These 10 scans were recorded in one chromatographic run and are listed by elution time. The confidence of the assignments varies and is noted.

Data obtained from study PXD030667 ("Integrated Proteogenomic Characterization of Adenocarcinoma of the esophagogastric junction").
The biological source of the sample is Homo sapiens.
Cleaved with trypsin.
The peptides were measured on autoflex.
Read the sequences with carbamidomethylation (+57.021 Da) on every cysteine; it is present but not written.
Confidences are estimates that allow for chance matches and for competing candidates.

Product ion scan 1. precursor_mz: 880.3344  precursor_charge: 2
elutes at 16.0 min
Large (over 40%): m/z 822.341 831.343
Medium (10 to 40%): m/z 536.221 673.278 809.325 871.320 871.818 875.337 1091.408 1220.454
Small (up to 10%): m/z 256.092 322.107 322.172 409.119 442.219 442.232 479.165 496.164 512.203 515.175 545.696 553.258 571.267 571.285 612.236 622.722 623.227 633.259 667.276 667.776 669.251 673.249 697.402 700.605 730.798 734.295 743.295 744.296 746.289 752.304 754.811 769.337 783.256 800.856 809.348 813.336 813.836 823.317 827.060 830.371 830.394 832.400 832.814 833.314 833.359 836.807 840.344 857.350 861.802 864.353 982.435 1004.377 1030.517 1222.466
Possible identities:
* SATS[Phospho]LESESDHNSCR (confidence 0.60)
* SAT[Phospho]SLESESDHNSCR (confidence 0.30)
The fragments leave the site open.
Protein match: Rho guanine nucleotide exchange factor 28 (ARHGEF28, Q8N1W1); Location: 770-784; Protein's organism: Homo sapiens
Annotated peaks, assuming the first: 831.343 parent-H3PO4 2+ | 875.337 y(7) | 1220.454 y(10) | 871.818 parent-NH3 2+ | 1091.408 y(9) | 536.221 y(4) | 871.320 parent-H2O 2+ | 673.278 y(5) | 669.251 b(6) | 752.304 y(13)-H3PO4 2+ | 667.776 y(11) 2+ M+1 | 571.267 b(6)-H3PO4 | 667.276 y(11) 2+ | 1004.377 y(8) | 836.807 y(14) 2+

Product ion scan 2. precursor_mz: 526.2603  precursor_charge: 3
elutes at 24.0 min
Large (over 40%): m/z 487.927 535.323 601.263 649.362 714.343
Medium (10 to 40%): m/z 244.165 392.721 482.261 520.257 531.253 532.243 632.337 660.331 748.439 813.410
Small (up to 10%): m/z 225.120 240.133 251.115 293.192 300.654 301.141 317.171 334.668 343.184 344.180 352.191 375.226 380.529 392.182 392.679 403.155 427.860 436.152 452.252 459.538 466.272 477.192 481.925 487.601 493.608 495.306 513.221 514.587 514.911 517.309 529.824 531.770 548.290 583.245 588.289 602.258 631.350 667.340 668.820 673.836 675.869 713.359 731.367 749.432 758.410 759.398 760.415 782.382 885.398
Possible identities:
* QYEKS[Phospho]IVNYKPK (confidence 0.90)
Chemical formula: C69H110N17O23P; Mass error: -6.8 ppm; Protein match: Alpha-actinin-1 (ACTN1, P12814); Location: 673-684; Protein's organism: Homo sapiens; Order not shown by the fragments: Q1-I6, Y9-K10, P11-K12
Annotated peaks: 649.362 y(5) | 535.323 y(4) | 632.337 y(5)-NH3 | 748.439 y(6) | 520.257 parent-H2O 3+ | 531.253 b(4)-H2O | 244.165 y(2) | 532.243 b(4)-NH3 | 675.869 y(11)-H3PO4 2+ | 529.824 y(9)-H3PO4 2+ | 731.367 b(6)-H3PO4 | 403.155 b(3)-H2O | 513.221 b(8)-NH3 2+ | 493.608 parent-H3PO4 3+

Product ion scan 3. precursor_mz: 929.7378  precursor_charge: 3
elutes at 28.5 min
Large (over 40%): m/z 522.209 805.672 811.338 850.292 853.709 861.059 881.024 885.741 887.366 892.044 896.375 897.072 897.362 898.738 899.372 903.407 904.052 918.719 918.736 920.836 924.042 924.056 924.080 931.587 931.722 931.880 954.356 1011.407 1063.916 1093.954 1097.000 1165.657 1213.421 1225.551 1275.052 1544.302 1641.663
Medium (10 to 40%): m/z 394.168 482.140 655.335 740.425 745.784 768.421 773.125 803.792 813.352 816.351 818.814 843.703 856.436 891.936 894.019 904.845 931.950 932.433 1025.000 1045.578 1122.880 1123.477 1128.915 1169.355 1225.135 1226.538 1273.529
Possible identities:
* LQDQGLILYHQHQHSCCES[Phospho]PTR (confidence 0.65)
* LQDQGLILYHQHQHS[Phospho]CCESPTR (confidence 0.15)
* LQDQGLILYHQHQHSCCESPT[Phospho]R (confidence 0.05)
The fragments leave the site open.
Protein match: DNA-directed DNA/RNA polymerase mu (POLM, Q9NP87); Location: 354-375; Protein's organism: Homo sapiens
Annotated peaks, assuming the first: 897.072 parent-H3PO4 3+ | 892.044 y(21) 3+ | 924.056 parent-NH3 3+ | 522.209 y(4)-H2O | 803.792 y(12) 2+ | 740.425 a(7) | 655.335 b(6) | 768.421 b(7) | 1273.529 y(20) 2+ | 1123.477 y(17) 2+ | 856.436 b(14) 2+

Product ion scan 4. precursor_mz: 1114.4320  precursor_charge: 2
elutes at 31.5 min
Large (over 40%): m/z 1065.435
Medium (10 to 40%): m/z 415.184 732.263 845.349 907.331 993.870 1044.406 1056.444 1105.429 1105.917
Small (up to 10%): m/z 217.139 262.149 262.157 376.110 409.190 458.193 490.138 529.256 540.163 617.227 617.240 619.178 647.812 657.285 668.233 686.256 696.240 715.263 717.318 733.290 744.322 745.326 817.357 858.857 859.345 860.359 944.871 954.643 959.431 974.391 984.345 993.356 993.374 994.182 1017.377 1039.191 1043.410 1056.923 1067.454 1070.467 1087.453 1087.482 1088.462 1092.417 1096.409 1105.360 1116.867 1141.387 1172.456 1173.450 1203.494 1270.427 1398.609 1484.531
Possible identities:
* LEGDSDDLLEDS[Phospho]DSEEHSR (confidence 0.98)
Chemical formula: C84H131N24O45P; Mass error: +2.5 ppm; Protein match: Dual E2 ubiquitin-conjugating enzyme/E3 ubiquitin-protein ligase BIRC6 (BIRC6, Q9NR09); Location: 469-487; Protein's organism: Homo sapiens; Order not shown by the fragments: L1-E2, G3-D4, S5-D6, D11-S12, E15-H17, S18-R19
Annotated peaks: 1065.435 parent-H3PO4 2+ | 845.349 b(8) | 1105.917 parent-NH3 2+ | 732.263 b(7) | 907.331 y(15) 2+ | 1105.429 parent-H2O 2+ | 415.184 b(4) | 1044.406 y(9)-H3PO4 M+1 | 1043.410 y(9)-H3PO4 | 617.240 b(6) | 859.345 y(7) | 984.345 y(17)-H2O 2+ | 993.374 y(17) 2+ | 744.322 y(6) | 1270.427 y(10) | 1141.387 y(9) | 817.357 a(8) | 657.285 y(5) | 1398.609 y(12)-H3PO4 | 1087.482 b(10) | 1172.456 y(10)-H3PO4 | 1173.450 y(10)-H3PO4 M+1 | 262.149 y(2) | 1484.531 b(13)

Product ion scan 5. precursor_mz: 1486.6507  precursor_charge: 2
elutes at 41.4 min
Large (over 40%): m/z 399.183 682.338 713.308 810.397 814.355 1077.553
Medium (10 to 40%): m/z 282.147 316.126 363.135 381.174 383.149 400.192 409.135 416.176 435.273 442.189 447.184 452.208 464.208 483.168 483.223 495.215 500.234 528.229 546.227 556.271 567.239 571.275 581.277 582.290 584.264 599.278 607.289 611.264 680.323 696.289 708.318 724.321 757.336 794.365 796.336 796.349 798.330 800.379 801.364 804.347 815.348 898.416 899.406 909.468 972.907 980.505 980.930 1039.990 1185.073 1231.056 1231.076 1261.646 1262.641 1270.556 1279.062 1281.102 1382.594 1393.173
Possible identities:
* NAETPAETPTTAEACS[Phospho]PSPAVQTFSEAK (confidence 0.80)
* NAETPAETPTTAEACSPS[Phospho]PAVQTFSEAK (confidence 0.05)
The fragments leave the site open.
Protein match: Zinc finger and BTB domain-containing protein 40 (ZBTB40, Q9NUA8); Location: 199-226; Protein's organism: Homo sapiens
Annotated peaks, assuming the first: 814.355 b(8) | 810.397 y(7) | 1077.553 y(10) | 399.183 int(AETP) | 713.308 b(7) | 682.338 y(6) | 696.289 b(7)-NH3 | 909.468 y(8) | 584.264 b(6) | 416.176 b(4) | 1262.641 y(12) M+1 | 567.239 b(6)-NH3 | 1261.646 y(12) | 571.275 int(PTTAEA) | 796.349 b(8)-H2O | 556.271 a(6) | 495.215 b(5)-H2O | 1270.556 y(24)-NH3 2+ | 1279.062 y(24) 2+ | 500.234 int(PTTAE) | 980.505 y(9) | 980.930 y(18) 2+

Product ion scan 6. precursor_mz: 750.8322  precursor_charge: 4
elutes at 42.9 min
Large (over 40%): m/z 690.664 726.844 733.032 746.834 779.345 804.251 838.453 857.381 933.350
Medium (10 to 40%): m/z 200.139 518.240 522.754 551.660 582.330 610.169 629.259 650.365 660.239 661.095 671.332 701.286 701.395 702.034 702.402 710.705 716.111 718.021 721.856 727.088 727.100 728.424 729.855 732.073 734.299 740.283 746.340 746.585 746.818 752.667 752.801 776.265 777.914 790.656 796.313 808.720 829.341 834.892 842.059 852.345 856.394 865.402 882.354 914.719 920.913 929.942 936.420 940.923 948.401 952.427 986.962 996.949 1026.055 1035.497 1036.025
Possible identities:
* GHSES[Phospho]PEKPLEGNTCLSQMHSWAPLK (confidence 0.45)
* GHS[Phospho]ESPEKPLEGNTCLSQMHSWAPLK (confidence 0.10)
The fragments leave the site open.
Annotated peaks, assuming the first: 804.251 b(7) | 733.032 y(19) 3+ | 838.453 y(7) | 865.402 y(15) 2+ | 746.340 parent-H2O 4+ | 920.913 y(16)-H2O 2+ | 852.345 b(15) 2+ | 746.585 parent-NH3 4+ | 522.754 b(10)-H3PO4 2+ | 701.395 y(6) | 856.394 y(15)-H2O 2+

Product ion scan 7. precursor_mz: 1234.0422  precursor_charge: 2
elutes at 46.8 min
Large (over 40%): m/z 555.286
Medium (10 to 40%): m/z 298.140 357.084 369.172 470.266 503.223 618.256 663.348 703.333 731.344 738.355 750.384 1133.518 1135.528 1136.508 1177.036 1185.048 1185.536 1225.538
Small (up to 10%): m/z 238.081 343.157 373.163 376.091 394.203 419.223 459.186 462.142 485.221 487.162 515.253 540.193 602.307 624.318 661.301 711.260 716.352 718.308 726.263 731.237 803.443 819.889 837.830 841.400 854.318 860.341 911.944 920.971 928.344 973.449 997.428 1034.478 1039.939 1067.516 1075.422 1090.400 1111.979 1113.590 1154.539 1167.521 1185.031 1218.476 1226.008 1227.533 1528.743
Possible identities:
* LDCASAIQNYLSGTHGGS[Phospho]PGPER (confidence 0.90)
Chemical formula: C99H156N31O39PS; Mass error: +2.6 ppm; Protein match: UNC5C-like protein (UNC5CL, Q8IV45); Location: 481-503; Protein's organism: Homo sapiens; Order not shown by the fragments: L1-A6, Q8-N9, S12-S18, P19-R23
Annotated peaks: 555.286 y(5) | 738.355 y(8)-H3PO4 | 1185.048 parent-H3PO4 2+ | 731.344 b(7) | 1225.538 parent-NH3 2+ | 1136.508 b(10) | 618.256 b(6) | 1218.476 y(12) | 973.449 b(9) | 911.944 y(18)-H3PO4 2+ | 841.400 b(8)-H2O | 624.318 y(6)-H3PO4 | 819.889 y(16)-H3PO4 2+

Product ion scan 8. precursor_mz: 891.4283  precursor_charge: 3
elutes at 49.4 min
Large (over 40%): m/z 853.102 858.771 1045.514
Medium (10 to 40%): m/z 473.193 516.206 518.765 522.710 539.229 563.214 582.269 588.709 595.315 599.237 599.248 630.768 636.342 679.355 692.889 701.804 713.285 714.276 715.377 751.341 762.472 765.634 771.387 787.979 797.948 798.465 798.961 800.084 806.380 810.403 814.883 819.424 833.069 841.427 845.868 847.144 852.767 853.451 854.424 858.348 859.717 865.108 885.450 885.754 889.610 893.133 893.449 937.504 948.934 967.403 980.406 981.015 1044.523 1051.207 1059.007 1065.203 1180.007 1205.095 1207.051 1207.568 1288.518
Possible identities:
* TGSDHTNPTS[Phospho]PLLVKPSDLLEENK (confidence 0.80)
* TGSDHTNPT[Phospho]SPLLVKPSDLLEENK (confidence 0.10)
The fragments leave the site open.
Protein match: RalBP1-associated Eps domain-containing protein 1 (REPS1, Q96D71); Location: 473-496; Protein's organism: Homo sapiens
Annotated peaks, assuming the first: 858.771 parent-H3PO4 3+ | 885.754 parent-NH3 3+ | 713.285 b(7) | 1044.523 y(9) | 692.889 y(12) 2+ | 636.342 y(11) 2+ | 814.883 b(15) 2+ | 854.424 b(16)-H2O 2+ | 599.237 b(6) | 980.406 b(10)-H3PO4 | 539.229 b(11)-H3PO4 2+ | 797.948 y(14) 2+ | 1288.518 b(12) | 806.380 b(15)-NH3 2+ | 1205.095 y(21)-H2O 2+

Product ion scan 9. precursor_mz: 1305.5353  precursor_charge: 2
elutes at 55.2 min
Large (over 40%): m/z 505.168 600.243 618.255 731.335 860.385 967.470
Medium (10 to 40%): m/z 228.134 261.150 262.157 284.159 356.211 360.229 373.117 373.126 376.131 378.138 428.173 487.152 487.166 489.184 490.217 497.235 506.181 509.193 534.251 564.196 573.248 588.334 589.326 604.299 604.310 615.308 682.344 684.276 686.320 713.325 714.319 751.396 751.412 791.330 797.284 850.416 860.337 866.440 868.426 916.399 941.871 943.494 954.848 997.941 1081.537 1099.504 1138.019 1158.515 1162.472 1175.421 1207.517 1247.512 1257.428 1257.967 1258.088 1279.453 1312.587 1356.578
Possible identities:
* ECTNILEGDESDS[Phospho]LTDYDIVGGK (confidence 0.45)
* ECTNILEGDES[Phospho]DSLTDYDIVGGK (confidence 0.45)
The fragments leave the site open.
Protein match: Dystonin (DST, Q03001); Location: 2517-2539; Protein's organism: Homo sapiens
Annotated peaks, assuming the first: 618.255 b(5) | 600.243 b(5)-H2O | 860.385 b(7) | 967.470 y(9) | 731.335 b(6) | 505.168 b(4) | 713.325 b(6)-H2O | 714.319 b(6)-NH3 | 360.229 y(4) | 751.396 y(7) | 866.440 y(8) | 487.166 b(4)-H2O | 588.334 y(6) | 373.117 b(3)-H2O

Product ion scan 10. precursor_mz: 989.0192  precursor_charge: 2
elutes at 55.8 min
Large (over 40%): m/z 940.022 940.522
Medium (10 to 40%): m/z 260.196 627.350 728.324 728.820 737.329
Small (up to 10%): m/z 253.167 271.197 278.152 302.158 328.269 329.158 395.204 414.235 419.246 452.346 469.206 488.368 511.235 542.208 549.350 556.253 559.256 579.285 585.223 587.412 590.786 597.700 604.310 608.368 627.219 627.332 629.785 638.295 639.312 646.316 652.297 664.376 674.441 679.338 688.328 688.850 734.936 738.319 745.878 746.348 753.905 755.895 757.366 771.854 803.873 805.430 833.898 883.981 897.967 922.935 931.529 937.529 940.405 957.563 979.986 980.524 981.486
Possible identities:
* IRPLS[Phospho]DGNSPWSTILIK (confidence 0.60)
* IRPLSDGNS[Phospho]PWSTILIK (confidence 0.35)
The fragments leave the site open.
Protein match: Mitogen-activated protein kinase kinase kinase 21 (MAP3K21, Q5TCX8); Location: 610-626; Protein's organism: Homo sapiens
Annotated peaks, assuming the first: 940.522 parent-H3PO4 2+ M+1 | 940.022 parent-H3PO4 2+ | 737.329 b(13)-H2O 2+ | 260.196 y(2) | 746.348 b(13) 2+ | 549.350 b(5)-H3PO4 | 559.256 b(10) 2+ | 652.297 b(11) 2+ | 674.441 y(6) | 587.412 y(5) | 664.376 b(6)-H3PO4 | 805.430 y(15)-H3PO4 2+ | 253.167 b(2)-NH3 | 957.563 y(8)